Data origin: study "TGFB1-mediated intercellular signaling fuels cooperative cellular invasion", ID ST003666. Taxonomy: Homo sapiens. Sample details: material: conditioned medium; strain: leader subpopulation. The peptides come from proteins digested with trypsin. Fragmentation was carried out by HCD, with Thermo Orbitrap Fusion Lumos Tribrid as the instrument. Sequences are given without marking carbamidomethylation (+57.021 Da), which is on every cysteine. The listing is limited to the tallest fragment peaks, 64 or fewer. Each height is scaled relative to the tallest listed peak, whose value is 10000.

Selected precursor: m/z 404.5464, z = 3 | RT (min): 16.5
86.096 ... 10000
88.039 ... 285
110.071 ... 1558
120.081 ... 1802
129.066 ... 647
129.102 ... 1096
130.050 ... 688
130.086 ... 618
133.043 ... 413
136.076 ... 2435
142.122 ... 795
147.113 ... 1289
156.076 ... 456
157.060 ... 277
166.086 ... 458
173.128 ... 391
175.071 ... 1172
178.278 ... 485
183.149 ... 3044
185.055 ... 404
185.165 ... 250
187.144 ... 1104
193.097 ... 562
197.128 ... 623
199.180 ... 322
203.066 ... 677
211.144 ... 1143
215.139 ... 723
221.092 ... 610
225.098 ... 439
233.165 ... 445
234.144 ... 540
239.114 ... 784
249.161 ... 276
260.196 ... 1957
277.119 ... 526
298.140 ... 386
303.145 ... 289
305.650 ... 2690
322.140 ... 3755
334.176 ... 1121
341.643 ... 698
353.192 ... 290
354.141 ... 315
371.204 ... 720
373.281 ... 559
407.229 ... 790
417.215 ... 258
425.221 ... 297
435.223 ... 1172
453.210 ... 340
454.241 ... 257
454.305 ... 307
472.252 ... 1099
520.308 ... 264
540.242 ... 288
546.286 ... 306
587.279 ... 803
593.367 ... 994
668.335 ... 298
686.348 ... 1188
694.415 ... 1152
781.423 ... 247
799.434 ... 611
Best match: DSLPLVDTHSK
How sure: 99%
Mods: none
Molecular formula: C52H86N14O19
Calculated mass: 1210.6194 Da
Protein: Vimentin (VIM, P08670)
Location: 429-439
Species: Homo sapiens
Precursor neutral mass: 1210.617 Da
Order not shown by the fragments: D1-S2, L3-P4
Annotation:
86.096  L/I immonium
110.071  H immonium
147.113  y_1+
686.348  y_6+
175.071  a_2+
472.252  y_4+
129.102  y_1-H2O+
587.279  y_5+
371.204  y_3+
203.066  b_2+
130.086  y_1-NH3+
799.434  y_7+
234.144  y_2+
185.055  b_2-H2O+
298.140  b_3-H2O+
453.210  int(VDTH)
354.141  int(DTH)
668.335  y_6-H2O+
353.192  y_3-H2O+
88.039  a_1+
454.241  y_4-H2O+
781.423  y_7-H2O+